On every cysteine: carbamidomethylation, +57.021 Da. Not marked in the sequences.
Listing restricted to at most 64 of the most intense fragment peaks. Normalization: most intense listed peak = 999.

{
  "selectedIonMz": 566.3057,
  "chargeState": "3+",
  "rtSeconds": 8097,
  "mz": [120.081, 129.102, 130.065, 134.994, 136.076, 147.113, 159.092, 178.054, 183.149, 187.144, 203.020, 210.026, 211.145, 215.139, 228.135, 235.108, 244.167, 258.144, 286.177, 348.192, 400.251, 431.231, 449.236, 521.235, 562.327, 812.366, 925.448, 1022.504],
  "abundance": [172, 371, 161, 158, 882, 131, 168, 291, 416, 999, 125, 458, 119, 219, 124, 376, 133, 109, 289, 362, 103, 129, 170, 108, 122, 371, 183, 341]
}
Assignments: 129.10 (y1-H2O); 136.08 (immonium Y); 147.11 (y1); 183.15 (int(LP-CO)); 187.14 (a2); 211.15 (int(LP)); 215.14 (b2); 235.11 (int(AY)); 258.14 (y2-H2O); 286.18 (b3); 348.19 (int(LAY)); 431.23 (b4-H2O); 449.24 (b4); 521.24 (y4); 562.33 (b5); 812.37 (y6); 925.45 (y7); 1022.50 (y8)
Matches: {"TLAYLLPLYQNMEK": 0.99}
Mods: none | Formula: C79H125N17O22S | Share of listed intensity explained: 75% | Protein: Dead/DEAH box helicase-like protein (LtaPh_0908600, A0A640KF27) | Residues: 163-176 | Protein's organism: Leishmania tarentolae | Precursor neutral mass: 1695.895 Da | Order not fixed by the main ion series: T1-L2, Y9-Q10, N11-E13

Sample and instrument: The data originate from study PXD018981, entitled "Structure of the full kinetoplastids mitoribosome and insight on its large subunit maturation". Organisms in this study: Leishmania tarentolae and Trypanosoma cruzi cruzi. Digest: trypsin. Instrument: Q Exactive, HCD.